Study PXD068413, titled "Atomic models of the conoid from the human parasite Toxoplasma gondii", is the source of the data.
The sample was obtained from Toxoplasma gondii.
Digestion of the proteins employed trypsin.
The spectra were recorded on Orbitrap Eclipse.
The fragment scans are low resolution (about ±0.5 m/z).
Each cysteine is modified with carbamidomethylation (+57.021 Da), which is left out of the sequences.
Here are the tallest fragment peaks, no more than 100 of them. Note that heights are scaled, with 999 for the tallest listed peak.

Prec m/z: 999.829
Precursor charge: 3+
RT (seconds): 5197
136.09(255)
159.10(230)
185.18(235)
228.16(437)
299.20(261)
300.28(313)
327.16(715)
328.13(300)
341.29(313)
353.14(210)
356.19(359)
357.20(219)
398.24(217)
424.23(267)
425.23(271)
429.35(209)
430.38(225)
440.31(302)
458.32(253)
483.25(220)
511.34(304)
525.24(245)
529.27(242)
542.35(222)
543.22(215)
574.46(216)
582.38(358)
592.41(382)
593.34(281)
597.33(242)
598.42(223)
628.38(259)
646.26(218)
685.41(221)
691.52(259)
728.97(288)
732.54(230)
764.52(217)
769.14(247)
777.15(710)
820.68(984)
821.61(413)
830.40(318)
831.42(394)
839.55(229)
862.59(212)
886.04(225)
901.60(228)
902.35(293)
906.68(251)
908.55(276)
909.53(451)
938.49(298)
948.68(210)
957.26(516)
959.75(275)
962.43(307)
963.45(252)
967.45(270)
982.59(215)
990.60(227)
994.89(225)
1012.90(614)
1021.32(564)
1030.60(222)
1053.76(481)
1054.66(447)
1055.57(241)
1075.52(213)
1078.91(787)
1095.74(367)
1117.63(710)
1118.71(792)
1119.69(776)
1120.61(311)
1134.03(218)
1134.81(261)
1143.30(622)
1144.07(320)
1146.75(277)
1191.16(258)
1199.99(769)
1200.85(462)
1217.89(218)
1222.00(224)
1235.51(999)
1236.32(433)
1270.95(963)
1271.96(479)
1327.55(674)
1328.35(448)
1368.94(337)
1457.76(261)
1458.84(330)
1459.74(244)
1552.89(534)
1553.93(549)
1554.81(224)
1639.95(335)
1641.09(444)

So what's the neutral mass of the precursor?
By the relation M = (m/z − 1.00728) × 3, M is 2996.465 Da.

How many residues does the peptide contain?
Residues: 29.

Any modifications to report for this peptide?
None to report.

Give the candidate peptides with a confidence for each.
GTSVLAALEDQCISPSGTDEKFVSSLASK
Reliability: 99%
Other possibilities: none

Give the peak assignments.
1235.51 (y23^2) | 820.68 (y16^2) | 1270.95 (y24^2) | 1078.91 (y20^2) | 1199.99 (y22^2) | 327.16 (b4-H2O) | 777.15 (y15^2) | 1327.55 (y25^2) | 1143.30 (y21^2) | 1021.32 (y19^2) | 1553.93 (y15 isotope) | 1552.89 (y15) | 957.26 (y18^2) | 592.41 (y6) | 1095.74 (y10) | 1368.94 (y13) | 1639.95 (y16) | 691.52 (y7) | 458.32 (b5) | 529.27 (b6) | 159.10 (b2) | 1134.03 (y21-H2O^2)

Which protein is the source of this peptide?
Myosin-D (Q9XYF6), residues 534 to 562.